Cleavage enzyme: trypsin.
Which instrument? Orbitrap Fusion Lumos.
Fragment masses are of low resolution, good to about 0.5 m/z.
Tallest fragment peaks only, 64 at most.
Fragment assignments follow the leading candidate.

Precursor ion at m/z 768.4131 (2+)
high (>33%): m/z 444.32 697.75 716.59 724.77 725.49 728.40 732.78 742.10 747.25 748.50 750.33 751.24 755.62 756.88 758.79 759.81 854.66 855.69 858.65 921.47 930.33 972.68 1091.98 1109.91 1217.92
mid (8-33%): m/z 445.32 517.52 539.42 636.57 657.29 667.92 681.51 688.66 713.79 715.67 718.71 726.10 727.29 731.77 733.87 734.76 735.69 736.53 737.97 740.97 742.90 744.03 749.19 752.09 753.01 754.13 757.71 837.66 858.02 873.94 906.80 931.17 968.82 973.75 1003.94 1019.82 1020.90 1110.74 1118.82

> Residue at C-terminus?
That is lysine (K).

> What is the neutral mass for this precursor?
Neutral mass = 2 × (m/z − 1.00728) = 1534.812 Da.

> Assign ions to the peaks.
{"y5": 517.52, "y8 +DII": 858.65, "y9 +N": 972.68, "y10 +H": 1109.91, "y13++ +NGI": 697.75, "b9": 906.80, "b10 +I": 1019.82, "b11 +V": 1118.82, "b12 +V": 1217.92, "precursor-H2O++": 759.81, "y9 M+1": 973.75, "y10 M+1": 1110.74}

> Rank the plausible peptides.
AANGIHNDIIVVGDK
Reliability: 99%
Not ruled out: none

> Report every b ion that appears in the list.
b9, b10, b11 and b12.

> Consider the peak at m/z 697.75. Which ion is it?
The ion at m/z 697.75 is y13++, corresponding to the last 13 residues (NGIHNDIIVVGDK), charge 2+.